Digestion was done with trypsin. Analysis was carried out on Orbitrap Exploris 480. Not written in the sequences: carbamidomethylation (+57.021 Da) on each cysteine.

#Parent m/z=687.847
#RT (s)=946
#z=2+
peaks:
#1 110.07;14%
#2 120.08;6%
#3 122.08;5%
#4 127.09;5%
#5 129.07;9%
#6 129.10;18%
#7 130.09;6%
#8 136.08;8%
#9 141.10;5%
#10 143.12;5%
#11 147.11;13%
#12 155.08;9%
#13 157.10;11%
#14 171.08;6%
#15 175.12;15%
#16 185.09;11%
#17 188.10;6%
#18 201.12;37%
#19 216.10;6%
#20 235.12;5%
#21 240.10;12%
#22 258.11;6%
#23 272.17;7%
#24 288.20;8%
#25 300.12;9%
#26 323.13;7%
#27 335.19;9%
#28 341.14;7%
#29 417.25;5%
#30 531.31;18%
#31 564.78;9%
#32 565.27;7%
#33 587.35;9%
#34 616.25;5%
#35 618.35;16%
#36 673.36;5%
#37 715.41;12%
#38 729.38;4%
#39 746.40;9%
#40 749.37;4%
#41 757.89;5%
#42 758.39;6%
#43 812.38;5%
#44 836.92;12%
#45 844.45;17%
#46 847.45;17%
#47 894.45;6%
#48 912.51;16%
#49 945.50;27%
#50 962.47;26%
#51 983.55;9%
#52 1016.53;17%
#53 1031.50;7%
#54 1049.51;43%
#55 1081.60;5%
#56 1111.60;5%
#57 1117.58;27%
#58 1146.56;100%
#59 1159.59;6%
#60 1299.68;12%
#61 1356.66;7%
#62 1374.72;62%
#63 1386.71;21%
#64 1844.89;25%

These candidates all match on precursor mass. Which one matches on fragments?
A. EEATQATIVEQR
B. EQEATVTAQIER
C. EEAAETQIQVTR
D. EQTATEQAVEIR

Answer: D

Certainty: very strong
Fragment matches: 175.12 is y(1), 288.20 is y(2), 417.25 is y(3), 587.35 is y(5), 715.41 is y(6), 844.45 is y(7), 945.50 is y(8), 1016.53 is y(9), 1117.58 is y(10), 258.11 is b(2), 240.10 is b(2)-H2O, 341.14 is b(3)-H2O